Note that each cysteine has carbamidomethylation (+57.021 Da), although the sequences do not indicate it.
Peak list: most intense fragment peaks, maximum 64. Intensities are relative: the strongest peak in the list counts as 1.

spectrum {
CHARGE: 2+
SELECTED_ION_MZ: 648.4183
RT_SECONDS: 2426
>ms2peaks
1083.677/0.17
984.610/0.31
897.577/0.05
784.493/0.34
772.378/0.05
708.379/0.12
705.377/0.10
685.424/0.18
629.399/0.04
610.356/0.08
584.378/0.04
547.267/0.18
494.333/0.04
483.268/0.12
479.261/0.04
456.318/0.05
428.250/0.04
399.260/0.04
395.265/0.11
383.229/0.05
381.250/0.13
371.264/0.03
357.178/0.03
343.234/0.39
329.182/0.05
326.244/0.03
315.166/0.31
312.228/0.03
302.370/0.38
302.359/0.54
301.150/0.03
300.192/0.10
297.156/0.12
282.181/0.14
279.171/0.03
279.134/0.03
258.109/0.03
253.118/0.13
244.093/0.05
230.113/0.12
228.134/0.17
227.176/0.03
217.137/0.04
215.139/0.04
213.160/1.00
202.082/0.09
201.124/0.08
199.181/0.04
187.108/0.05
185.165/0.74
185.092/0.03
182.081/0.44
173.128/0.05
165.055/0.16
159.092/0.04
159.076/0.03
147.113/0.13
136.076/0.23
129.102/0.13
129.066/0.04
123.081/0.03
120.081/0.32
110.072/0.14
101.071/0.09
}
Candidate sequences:
1) VLVSIVTQIPVK (99%)
Modified residues: none | Molecular formula: C61H110N14O16 | Calculated monoisotopic mass: 1294.8224 Da | Intensity explained: 50% | Source protein: Lon protease (lon, A0A128JGR0) | Observed mass: 1294.822 Da
Interpreted peaks:
- 101.071: imm(Q)
- 129.102: y1-H2O+
- 147.113: y1+
- 173.128: int SI-CO
- 185.165: a2+
- 187.108: int VS
- 201.124: int SI
- 213.160: b2+
- 230.113: int TQ
- 282.181: int LVS-H2O
- 300.192: int LVS
- 312.228: b3+
- 329.182: int VTQ
- 343.234: y3+
- 371.264: a4+
- 381.250: b4-H2O+
- 399.260: b4+
- 456.318: y4+
- 494.333: b5-H2O+
- 584.378: y5+
- 685.424: y6+
- 784.493: y7+
- 897.577: y8+
- 984.610: y9+
- 1083.677: y10+

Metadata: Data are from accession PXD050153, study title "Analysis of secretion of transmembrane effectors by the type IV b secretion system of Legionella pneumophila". The sample derives from Legionella pneumophila. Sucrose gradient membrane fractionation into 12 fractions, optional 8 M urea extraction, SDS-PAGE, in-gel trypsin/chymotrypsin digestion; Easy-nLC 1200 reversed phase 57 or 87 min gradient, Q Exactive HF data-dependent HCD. The proteins had been digested by trypsin. Fragmentation type: HCD.